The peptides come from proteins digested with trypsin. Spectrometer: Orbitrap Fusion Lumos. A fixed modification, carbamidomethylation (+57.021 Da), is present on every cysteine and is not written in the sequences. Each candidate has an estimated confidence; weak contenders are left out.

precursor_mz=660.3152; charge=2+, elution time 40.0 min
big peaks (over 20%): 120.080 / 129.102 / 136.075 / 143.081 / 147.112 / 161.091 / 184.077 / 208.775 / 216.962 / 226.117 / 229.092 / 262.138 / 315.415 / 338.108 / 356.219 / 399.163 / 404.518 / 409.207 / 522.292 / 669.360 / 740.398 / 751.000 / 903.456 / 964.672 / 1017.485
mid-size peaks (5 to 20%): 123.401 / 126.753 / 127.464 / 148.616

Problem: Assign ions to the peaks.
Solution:
- 120.08: Imm-F
- 129.10: y1-H2O
- 136.08: Imm-Y
- 147.11: y1
- 161.09: a2
- 229.09: NN internal
- 262.14: y2
- 399.16: b4-H2O
- 409.21: y3
- 522.29: y4
- 669.36: y5
- 740.40: y6
- 903.46: y7

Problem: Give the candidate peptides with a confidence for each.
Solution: STNNYAFIFDK
Probability: 0.99